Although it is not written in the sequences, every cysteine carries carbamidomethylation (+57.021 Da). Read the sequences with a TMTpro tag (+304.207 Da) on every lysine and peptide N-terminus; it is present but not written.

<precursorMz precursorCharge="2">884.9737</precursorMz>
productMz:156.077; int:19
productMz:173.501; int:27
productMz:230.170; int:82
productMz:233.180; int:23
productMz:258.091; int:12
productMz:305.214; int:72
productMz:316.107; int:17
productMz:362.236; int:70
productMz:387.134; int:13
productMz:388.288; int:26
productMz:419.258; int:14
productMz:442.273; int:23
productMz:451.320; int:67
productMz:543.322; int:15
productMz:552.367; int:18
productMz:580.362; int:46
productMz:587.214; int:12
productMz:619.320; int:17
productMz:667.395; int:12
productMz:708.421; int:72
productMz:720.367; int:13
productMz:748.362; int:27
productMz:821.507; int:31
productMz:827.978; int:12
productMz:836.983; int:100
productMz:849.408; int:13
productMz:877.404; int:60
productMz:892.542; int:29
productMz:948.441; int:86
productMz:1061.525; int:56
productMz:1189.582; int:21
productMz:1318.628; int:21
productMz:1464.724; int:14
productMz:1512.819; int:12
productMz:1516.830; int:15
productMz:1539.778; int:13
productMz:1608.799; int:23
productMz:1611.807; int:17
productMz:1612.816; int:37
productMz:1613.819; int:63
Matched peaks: 258.091 -> int. PC, 305.214 -> tag ion, 362.236 -> b1, 387.134 -> int. PCE, 451.320 -> y1, 580.362 -> y2, 587.214 -> int. PCEEA, 619.320 -> b3, 708.421 -> y3, 720.367 -> a4, 748.362 -> b4, 821.507 -> y4, 849.408 -> a5, 877.404 -> b5, 892.542 -> y5, 948.441 -> b6, 1061.525 -> b7, 1189.582 -> b8, 1318.628 -> b9
Possible identities:
1. GPCEEAIQEK: firm
Mods: only the fixed ones; Monoisotopic mass: 1767.9322 Da; Mass error: +0.3 ppm; Backbone bonds with an ion: 8 of 9; Protein: Chloride intracellular channel protein 6 (Clic6, Q811Q2); Position in protein: 307-316; Taxon: Rattus norvegicus; Neutral mass: 1767.933 Da; Residues the ladder does not order: P2-C3

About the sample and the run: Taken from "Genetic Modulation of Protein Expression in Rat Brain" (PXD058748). Sample: Rattus norvegicus. The protease here was trypsin. MS instrument: Orbitrap Fusion | fragmentation: HCD.